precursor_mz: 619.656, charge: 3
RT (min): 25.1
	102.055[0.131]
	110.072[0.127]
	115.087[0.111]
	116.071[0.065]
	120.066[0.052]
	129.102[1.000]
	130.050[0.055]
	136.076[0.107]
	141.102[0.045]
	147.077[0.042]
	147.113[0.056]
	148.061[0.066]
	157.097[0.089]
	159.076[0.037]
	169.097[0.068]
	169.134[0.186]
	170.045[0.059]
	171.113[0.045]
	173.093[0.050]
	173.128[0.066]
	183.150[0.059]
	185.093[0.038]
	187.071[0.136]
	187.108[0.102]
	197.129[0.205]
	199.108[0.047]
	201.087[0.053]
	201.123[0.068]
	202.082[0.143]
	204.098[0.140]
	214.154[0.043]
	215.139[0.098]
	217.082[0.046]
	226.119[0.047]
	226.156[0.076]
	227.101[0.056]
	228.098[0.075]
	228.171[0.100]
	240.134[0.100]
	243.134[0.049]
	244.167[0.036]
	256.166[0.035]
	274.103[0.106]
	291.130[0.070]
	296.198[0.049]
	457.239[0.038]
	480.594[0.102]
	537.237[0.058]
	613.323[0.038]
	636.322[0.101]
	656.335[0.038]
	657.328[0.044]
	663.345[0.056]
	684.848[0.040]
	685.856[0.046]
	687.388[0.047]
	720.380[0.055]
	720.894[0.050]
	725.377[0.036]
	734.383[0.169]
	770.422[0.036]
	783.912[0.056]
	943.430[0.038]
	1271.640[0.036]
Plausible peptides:
1. GVNHEKYDKSLPVVSNA (prob. 99%)
PTMs: none
Elemental formula: C81H129N23O27
Calculated mass: 1855.9428 Da
Explained intensity: 60%
Backbone bonds with an ion: 9 of 16
Protein: Glyceraldehyde-3-phosphate dehydrogenase (D7RF66)
Annotation: 102.055 immonium E | 110.072 immonium H | 129.102 a2 | 136.076 immonium Y | 157.097 b2 | 169.097 internal VS-H2O | 169.134 internal PV-CO | 173.128 internal SL-CO | 187.071 y2-NH3 | 187.108 internal VS | 197.129 internal PV | 201.123 internal SL | 202.082 internal SN | 204.098 y2 | 274.103 y3-NH3 | 291.130 y3 | 296.198 internal PVV | 537.237 b5 | 636.322 b11²⁺ | 684.848 b12²⁺ | 725.377 y13²⁺ | 734.383 b13²⁺ | 783.912 b14²⁺ | 943.430 b8 | 1271.640 b11

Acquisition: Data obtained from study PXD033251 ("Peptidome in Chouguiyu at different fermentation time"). Taxonomy: Siniperca chuatsi. Sample details: material: fermented fish (Chouguiyu); treatment: spontaneous fermentation; time: 8 days fermentation; extract: peptide extract (0.01 M HCl, ethanol deproteinised). Measurement was carried out with no protease digestion. Fragmentation: HCD; instrument: Q Exactive HF.